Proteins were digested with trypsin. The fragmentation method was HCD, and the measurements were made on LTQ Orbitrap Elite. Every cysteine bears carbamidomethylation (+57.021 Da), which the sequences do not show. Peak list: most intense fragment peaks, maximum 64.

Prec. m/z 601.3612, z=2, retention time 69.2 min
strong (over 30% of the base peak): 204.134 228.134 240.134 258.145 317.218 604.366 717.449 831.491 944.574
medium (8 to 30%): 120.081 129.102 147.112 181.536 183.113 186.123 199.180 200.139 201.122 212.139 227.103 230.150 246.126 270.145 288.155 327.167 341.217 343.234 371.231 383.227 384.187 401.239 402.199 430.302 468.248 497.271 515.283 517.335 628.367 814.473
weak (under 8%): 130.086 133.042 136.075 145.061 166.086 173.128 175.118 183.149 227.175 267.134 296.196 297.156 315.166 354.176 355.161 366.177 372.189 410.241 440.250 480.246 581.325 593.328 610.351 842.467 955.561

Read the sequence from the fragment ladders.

For precursor m/z 601.3612 and charge 2+: neutral mass 1200.708 Da.

Start at 19.018 (water plus a proton) and follow the y series from the C-terminus:
y1 147.112: +128.094 = K
y2 204.134: +57.022 = G
y3 317.218: +113.084 = L/I
y4 430.302: +113.084 = L/I
y5 517.335: +87.033 = S
y6 604.366: +87.031 = S
y7 717.449: +113.083 = L/I
y8 831.491: +114.042 = N
y9 944.574: +113.083 = L/I
Spacing between the final y ion and MH+: 257.14 = a gap that could be E + K, or R + T

Take a proton (1.007) as the start and read the b series from the N-terminus:
b2 145.061: +144.054 = a gap that could be G + S
b3 258.145: +113.084 = L/I
b4 371.231: +113.086 = L/I

Partial sequence: [144.054]LLNLSSLLGK. Read L as L or I.

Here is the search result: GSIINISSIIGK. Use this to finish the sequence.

144.054 = GS (calculated 144.053)
The peptide's calculated mass is 1200.708 Da.

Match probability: 0.99
Ion assignments: y1-H2O at 129.102; y1-NH3 at 130.086; b2 at 145.061; y1 at 147.112; internal SI-CO at 173.128; internal SI-H2O at 183.113; y2-H2O at 186.123; internal II-CO at 199.180; internal IN-CO at 200.139; internal SI at 201.122; y2 at 204.134; internal II at 227.175; internal IN at 228.134; a3 at 230.150; b3-H2O at 240.134; b3 at 258.145; internal ISS-H2O at 270.145; internal ISS at 288.155; internal NIS-H2O at 297.156; internal NIS at 315.166; y3 at 317.218; internal IIN at 341.217; a4 at 343.234; b4 at 371.231; internal ISSI at 401.239; internal NISS at 402.199; y4 at 430.302; b5-NH3 at 468.248; y5 at 517.335; b6-NH3 at 581.325; y6 at 604.366; y7 at 717.449; y8-NH3 at 814.473; y8 at 831.491; y9 at 944.574